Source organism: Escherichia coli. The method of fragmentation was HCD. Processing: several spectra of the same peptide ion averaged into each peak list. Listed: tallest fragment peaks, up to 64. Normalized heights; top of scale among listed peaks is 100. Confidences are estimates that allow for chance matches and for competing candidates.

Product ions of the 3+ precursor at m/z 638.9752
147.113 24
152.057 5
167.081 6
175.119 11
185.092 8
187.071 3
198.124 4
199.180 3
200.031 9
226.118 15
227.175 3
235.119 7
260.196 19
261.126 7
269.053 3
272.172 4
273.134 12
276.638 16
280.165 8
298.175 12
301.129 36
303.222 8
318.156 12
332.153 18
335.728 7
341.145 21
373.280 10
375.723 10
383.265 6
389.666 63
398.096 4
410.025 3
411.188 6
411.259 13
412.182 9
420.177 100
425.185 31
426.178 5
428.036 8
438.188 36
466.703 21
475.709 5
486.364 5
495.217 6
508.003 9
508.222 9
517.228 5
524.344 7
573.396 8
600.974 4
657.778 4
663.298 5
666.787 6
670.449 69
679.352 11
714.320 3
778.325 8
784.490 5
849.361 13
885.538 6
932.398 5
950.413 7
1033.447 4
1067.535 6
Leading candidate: HYHPQDAT[+79.9663]TNPSLLLK
Reliability: leaning, 70%
Runners-up: HYHPQDATT[+79.9663]NPSLLLK (doubtful, 30%)
Source protein: Transaldolase A (talA, P0A867)
Location: 25-40
Taxon: Escherichia coli
What each peak is (top candidate): y1 at 147.113; internal-PS-H2O at 167.081; internal-PS at 185.092; internal-DA at 187.071; internal-PQ-CO at 198.124; internal-LL-CO at 199.180; internal-PQ at 226.118; internal-LL at 227.175; internal-HP at 235.119; y2 at 260.196; a2 at 273.134; internal-PSL-H2O at 280.165; internal-PSL at 298.175; b2 at 301.129; b5++ at 332.153; y6++ at 335.728; internal-PQD at 341.145; y3 at 373.280; b6++ at 389.666; internal-PSLL at 411.259; internal-PQDA at 412.182; b3-H2O at 420.177; b7++ at 425.185; b3 at 438.188; b8-H3PO4++ at 466.703; y4 at 486.364; b4-H2O at 517.228; internal-PSLLL at 524.344; y5 at 573.396; b5 at 663.298; y6 at 670.449; b6 at 778.325; y7 at 784.490; b7 at 849.361; y8 at 885.538; b8-H3PO4 at 932.398; b9-H3PO4 at 1033.447